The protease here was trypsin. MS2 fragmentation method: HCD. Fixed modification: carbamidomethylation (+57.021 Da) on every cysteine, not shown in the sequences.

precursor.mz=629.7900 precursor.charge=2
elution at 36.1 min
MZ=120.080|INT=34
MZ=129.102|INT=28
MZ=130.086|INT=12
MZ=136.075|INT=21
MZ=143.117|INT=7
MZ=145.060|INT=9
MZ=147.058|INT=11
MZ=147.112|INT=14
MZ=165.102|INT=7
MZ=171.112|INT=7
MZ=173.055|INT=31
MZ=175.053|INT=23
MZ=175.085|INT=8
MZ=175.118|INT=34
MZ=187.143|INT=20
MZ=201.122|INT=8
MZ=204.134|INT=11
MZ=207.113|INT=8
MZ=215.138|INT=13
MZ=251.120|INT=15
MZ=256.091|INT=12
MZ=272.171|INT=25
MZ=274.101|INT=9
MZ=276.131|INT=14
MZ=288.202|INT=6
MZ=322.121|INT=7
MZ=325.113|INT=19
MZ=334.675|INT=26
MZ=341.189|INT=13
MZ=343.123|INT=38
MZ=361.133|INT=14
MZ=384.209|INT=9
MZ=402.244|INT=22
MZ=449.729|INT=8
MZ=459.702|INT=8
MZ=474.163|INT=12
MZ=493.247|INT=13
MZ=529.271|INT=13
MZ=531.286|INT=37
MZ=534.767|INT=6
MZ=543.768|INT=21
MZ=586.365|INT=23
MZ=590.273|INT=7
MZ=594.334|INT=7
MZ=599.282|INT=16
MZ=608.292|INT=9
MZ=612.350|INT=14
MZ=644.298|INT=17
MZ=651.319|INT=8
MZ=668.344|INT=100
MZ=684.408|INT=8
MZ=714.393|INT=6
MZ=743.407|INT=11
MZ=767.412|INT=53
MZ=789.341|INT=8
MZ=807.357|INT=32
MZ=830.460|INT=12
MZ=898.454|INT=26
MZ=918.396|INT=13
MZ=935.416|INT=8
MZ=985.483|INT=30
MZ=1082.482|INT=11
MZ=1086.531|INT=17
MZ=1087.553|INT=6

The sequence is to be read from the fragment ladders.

Given a precursor m/z of 629.7900 and a charge of 2+, the neutral mass equals 1257.565 Da.

y-ion series, C-terminus onward, starting at 19.018 (water plus a proton):
y1 175.118: +156.100 = R
y3 402.244: +227.126 = tentatively A + R, or L/I + N, or Q + V, order unknown
y4 531.286: +129.042 = E
y5 668.344: +137.058 = H
y6 767.412: +99.068 = V
y7 898.454: +131.042 = M
y8 985.483: +87.029 = S
y9 1086.531: +101.048 = T
From the last y ion to the intact peptide (MH+): 172.04 = tentatively D + G, order unknown

b series from the N-terminal end, starting value H+ (1.007):
b ion 173.055: +172.048 = tentatively D + G, order unknown
b ion 274.101: +101.046 = T
b ion 361.133: +87.032 = S

These steps get as far as <gap 172.048>TSMVHE<gap 227.126>R, leaving the gaps open.

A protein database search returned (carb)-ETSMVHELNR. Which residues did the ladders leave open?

- (carb)-E: calculated 172.048, observed 172.048
- LN: calculated 227.127, observed 227.126
Calculated mass 1257.577 Da; observed 1257.565 Da.

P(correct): 0.99
Peak assignments:
668.344: y5
767.412: y6
343.123: b3-H2O
531.286: y4
175.118: y1
173.055: b1
985.483: y8
898.454: y7
334.675: y5++
402.244: y3
543.768: y9++
1086.531: y9
361.133: b3
493.247: y8++
256.091: b2-H2O
474.163: b4-H2O
274.101: b2
145.060: a1
384.209: y6++
651.319: y5-NH3
449.729: y7++
534.767: y9-H2O++